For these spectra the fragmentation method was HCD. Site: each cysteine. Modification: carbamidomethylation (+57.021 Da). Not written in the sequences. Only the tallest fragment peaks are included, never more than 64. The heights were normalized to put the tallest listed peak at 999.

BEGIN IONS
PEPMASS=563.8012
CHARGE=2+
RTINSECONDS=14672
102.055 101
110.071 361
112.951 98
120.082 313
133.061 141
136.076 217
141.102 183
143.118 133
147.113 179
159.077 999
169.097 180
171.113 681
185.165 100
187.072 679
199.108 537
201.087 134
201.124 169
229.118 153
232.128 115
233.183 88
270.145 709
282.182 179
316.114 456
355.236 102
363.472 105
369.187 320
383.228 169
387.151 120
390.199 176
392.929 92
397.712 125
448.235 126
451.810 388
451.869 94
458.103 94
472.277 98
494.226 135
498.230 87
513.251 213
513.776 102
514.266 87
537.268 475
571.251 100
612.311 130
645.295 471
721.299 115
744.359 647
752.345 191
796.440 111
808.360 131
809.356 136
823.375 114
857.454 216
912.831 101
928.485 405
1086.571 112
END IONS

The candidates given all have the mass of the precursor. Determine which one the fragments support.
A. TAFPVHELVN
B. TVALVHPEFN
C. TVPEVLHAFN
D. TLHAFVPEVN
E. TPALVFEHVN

E (TPALVFEHVN). b and y ion matches: 3 for A, 2 for B, 2 for C, 3 for D and 12 for E.

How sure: 99%
Assignments: immonium E at 102.06; immonium H at 110.07; immonium F at 120.08; y1 at 133.06; int PA-CO at 141.10; int PA at 169.10; a2 at 171.11; b2 at 199.11; y2 at 232.13; b3 at 270.15; int PAL at 282.18; a4 at 355.24; y3 at 369.19; b4 at 383.23; b8^2+ at 448.24; y4 at 498.23; y5 at 645.30; y6 at 744.36; y7 at 857.45; y8 at 928.49